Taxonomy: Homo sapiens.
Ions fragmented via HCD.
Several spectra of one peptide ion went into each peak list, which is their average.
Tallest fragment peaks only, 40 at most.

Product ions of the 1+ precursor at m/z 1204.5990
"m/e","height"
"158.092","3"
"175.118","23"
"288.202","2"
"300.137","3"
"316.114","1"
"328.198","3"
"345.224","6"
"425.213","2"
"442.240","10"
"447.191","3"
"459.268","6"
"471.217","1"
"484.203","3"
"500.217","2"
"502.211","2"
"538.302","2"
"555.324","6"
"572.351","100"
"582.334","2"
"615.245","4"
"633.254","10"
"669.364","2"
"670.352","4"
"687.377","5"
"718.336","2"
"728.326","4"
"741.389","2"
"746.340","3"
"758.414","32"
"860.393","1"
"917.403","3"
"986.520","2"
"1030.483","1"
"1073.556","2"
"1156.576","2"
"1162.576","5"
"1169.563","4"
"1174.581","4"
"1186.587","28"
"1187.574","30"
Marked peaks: 175.118 (y1 +R), 288.202 (y2 +L), 345.224 (y3 +G), 459.268 (y4 +N), 572.351 (y5 +I), 687.377 (y6 +D), 758.414 (y7 +A), 986.520 (y9 +VE), 1073.556 (y10 +S), 447.191 (b4), 633.254 (b6 +AD), 746.340 (b7 +I), 917.403 (b9 +NG), 1030.483 (b10 +L), 555.324 (y5-NH3), 669.364 (y6-H2O), 670.352 (y6-NH3), 741.389 (y7-NH3), 500.217 (b5-H2O), 615.245 (b6-H2O), 728.326 (b7-H2O), 718.336 (a7), 1186.587 (prec-H2O), 1187.574 (prec-NH3), 316.114 (int EAD)
Putative peptide: MSVEADINGLR (confidence 99%)
Share of listed intensity explained: 86% | Bonds covered: 9 of 10